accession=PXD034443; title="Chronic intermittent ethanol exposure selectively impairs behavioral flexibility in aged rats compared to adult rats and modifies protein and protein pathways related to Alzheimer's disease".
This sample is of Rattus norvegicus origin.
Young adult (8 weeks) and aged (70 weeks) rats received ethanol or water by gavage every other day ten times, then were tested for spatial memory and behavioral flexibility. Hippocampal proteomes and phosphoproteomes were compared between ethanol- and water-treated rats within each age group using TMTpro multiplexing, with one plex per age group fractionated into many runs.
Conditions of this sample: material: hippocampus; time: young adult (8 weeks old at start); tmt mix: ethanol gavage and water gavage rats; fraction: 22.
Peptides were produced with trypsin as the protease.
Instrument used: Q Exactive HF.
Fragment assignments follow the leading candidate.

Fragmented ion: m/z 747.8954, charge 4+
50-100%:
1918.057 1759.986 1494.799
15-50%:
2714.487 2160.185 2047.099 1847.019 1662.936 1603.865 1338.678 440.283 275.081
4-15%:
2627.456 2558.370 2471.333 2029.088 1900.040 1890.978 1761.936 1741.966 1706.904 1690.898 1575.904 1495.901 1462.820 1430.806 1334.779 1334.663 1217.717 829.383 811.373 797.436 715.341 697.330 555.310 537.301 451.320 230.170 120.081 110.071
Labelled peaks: 451.320: y1 +K(+304.21) | 1462.820: y9 | 1575.904: y10 +L | 1662.936: y11 +S | 1759.986: y12 +P | 1847.019: y13 +S | 1918.057: y14 +A | 2047.099: y15 +E | 2160.185: y16 +L | 829.383: b4 | 1741.966: y12-H2O | 1900.040: y14-H2O | 2029.088: y15-H2O | 811.373: b4-H2O
Proposed sequence: (+304.21)-NC(+57.02)SYLEASPSLEQLREENLK(+304.21) (confidence 0.90)
Mods: a TMTpro tag on the N-terminus, carbamidomethylation on C2 and a TMTpro tag on K20
Chemical formula: C116[13C]14H212N30[15N]4O43S
Monoisotopic mass: 2987.5519 Da
Mass error: +0.2 ppm
Explained intensity: 45%
Bonds covered: 9 of 19
Measured neutral mass: 2987.552 Da
Order not shown by the fragments: N1-Y4, E12-L19